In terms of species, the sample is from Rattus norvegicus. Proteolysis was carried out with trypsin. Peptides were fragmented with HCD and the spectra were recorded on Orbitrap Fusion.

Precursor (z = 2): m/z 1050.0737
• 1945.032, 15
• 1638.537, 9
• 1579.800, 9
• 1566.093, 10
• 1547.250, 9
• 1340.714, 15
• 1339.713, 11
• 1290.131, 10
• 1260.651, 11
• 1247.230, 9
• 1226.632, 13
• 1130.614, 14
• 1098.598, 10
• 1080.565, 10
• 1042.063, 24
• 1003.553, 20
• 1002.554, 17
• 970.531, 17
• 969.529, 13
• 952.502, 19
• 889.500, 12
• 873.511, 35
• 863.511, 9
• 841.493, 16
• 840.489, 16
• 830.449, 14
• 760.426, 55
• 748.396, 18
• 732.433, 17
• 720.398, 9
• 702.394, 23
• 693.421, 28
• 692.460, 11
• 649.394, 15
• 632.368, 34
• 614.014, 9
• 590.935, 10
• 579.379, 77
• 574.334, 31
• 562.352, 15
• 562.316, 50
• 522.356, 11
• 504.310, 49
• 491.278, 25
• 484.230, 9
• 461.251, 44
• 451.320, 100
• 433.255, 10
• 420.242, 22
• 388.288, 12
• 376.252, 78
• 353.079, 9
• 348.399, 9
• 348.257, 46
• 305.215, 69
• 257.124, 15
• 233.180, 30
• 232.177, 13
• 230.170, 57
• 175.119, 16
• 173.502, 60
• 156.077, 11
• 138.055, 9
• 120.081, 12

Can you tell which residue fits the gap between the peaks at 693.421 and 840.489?
Taking the difference yields 147.068, in agreement with phenylalanine (F), residue mass 147.068.

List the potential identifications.
[+304.2071]-AQQQLEQEFNQK[+304.2071] (high)

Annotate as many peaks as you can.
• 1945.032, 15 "n/a"
• 1638.537, 9 "n/a"
• 1579.800, 9 "n/a"
• 1566.093, 10 "n/a"
• 1547.250, 9 "n/a"
• 1340.714, 15 "y(8)+i"
• 1339.713, 11 "y(8)"
• 1290.131, 10 "n/a"
• 1260.651, 11 "n/a"
• 1247.230, 9 "n/a"
• 1226.632, 13 "y(7)"
• 1130.614, 14 "b(7)"
• 1098.598, 10 "n/a"
• 1080.565, 10 "y(6)-NH3"
• 1042.063, 24 "n/a"
• 1003.553, 20 "b(6)+i"
• 1002.554, 17 "b(6)"
• 970.531, 17 "n/a"
• 969.529, 13 "y(5)"
• 952.502, 19 "y(5)-NH3"
• 889.500, 12 "n/a"
• 873.511, 35 "b(5)"
• 863.511, 9 "n/a"
• 841.493, 16 "y(4)+i"
• 840.489, 16 "y(4)"
• 830.449, 14 "n/a"
• 760.426, 55 "b(4)"
• 748.396, 18 "n/a"
• 732.433, 17 "a(4)"
• 720.398, 9 "n/a"
• 702.394, 23 "n/a"
• 693.421, 28 "y(3)"
• 692.460, 11 "n/a"
• 649.394, 15 "n/a"
• 632.368, 34 "b(3)"
• 614.014, 9 "n/a"
• 590.935, 10 "n/a"
• 579.379, 77 "y(2)"
• 574.334, 31 "n/a"
• 562.352, 15 "y(2)-NH3"
• 562.316, 50 "n/a"
• 522.356, 11 "n/a"
• 504.310, 49 "b(2)"
• 491.278, 25 "n/a"
• 484.230, 9 "n/a"
• 461.251, 44 "n/a"
• 451.320, 100 "y(1)"
• 433.255, 10 "n/a"
• 420.242, 22 "n/a"
• 388.288, 12 "n/a"
• 376.252, 78 "b(1)"
• 353.079, 9 "n/a"
• 348.399, 9 "n/a"
• 348.257, 46 "a(1)"
• 305.215, 69 "whole tag"
• 257.124, 15 "int. QQ"
• 233.180, 30 "n/a"
• 232.177, 13 "n/a"
• 230.170, 57 "n/a"
• 175.119, 16 "n/a"
• 173.502, 60 "n/a"
• 156.077, 11 "n/a"
• 138.055, 9 "n/a"
• 120.081, 12 "Imm-F"

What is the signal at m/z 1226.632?
Peak m/z 1226.632 -> y(7): the last 7 residues (EQEFNQK), charge 1+.